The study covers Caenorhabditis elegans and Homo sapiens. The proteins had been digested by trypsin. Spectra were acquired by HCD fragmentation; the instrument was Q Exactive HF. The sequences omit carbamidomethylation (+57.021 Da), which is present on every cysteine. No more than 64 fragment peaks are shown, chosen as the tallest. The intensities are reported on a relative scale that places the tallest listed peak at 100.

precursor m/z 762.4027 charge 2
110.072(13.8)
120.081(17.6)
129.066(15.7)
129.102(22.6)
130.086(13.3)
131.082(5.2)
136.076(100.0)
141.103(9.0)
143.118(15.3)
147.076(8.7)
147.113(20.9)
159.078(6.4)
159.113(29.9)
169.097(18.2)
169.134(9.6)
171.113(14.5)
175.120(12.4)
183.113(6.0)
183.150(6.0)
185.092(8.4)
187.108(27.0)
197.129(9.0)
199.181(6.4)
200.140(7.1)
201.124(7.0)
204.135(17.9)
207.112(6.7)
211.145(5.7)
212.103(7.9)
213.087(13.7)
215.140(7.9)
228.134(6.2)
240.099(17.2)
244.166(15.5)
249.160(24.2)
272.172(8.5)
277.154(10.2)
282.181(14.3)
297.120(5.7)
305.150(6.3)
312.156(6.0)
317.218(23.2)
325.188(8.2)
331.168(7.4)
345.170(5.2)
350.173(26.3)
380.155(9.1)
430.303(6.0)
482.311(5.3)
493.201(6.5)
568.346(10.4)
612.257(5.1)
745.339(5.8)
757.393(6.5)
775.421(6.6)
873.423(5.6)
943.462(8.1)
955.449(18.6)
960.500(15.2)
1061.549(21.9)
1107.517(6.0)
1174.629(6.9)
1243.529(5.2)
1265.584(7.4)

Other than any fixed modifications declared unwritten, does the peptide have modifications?
Nope.

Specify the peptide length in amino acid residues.
The peptide is 14 residues long.

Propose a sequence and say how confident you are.
- SVYLTGQTDEILGK (high)

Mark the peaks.
129.102 y1-H2O, 130.086 y1-NH3, 131.082 int(TG-CO), 136.076 Imm-Y, 143.118 int(LG-CO), 147.113 y1, 159.078 int(TG), 159.113 a2, 169.097 b2-H2O, 171.113 int(LG), 187.108 b2, 197.129 int(LT-H2O), 204.135 y2, 215.140 int(LT), 249.160 int(YL-CO), 277.154 int(YL), 317.218 y3, 350.173 b3, 430.303 y4, 775.421 y7, 960.500 y9, 1061.549 y10, 1174.629 y11

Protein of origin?
Nuclear pore protein (npp-13, Q9BKT9, Caenorhabditis elegans), residues 545 to 558.